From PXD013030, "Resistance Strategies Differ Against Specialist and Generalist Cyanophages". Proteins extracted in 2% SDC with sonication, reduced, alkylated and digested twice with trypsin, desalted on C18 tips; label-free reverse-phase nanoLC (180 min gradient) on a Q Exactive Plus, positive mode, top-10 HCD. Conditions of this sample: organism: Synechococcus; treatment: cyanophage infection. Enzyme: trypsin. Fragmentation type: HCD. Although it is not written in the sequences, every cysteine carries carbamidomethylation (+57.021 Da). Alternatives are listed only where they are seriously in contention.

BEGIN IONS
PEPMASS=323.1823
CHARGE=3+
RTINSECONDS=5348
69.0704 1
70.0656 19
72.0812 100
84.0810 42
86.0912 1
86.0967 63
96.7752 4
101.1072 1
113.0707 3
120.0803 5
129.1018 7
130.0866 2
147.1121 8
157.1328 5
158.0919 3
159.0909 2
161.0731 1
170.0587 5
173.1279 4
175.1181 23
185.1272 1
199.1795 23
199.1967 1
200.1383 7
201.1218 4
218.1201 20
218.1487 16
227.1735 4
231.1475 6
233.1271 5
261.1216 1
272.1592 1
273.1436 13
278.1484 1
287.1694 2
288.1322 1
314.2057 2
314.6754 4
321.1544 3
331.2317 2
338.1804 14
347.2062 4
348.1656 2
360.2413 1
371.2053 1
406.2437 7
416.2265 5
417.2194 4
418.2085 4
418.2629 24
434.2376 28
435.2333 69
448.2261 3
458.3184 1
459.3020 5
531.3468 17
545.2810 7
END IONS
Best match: KASFVPYR
Confidence: high, 99%
PTMs: none | Molecular formula: C46H70N12O11 | Calculated monoisotopic mass: 966.5287 Da | Precursor mass error: -3.7 ppm | Explained intensity: 59% | Backbone bonds with an ion: 6 of 7 | Order taken from the database: K1-A2
Fragment ions: 72.0812: imm. V; 435.2333: y3; 84.0810: imm. K-NH3; 434.2376: b4; 175.1181: y1; 218.1201: y3++; 70.0656: imm. P; 338.1804: y2; 406.2437: a4; 200.1383: b2; 416.2265: b4-H2O; 120.0803: imm. F; 233.1271: int. PY-CO; 418.2085: y3-NH3; 417.2194: y3-H2O; 321.1544: y2-NH3; 158.0919: y1-NH3; 287.1694: b3; 101.1072: a1; 261.1216: int. PY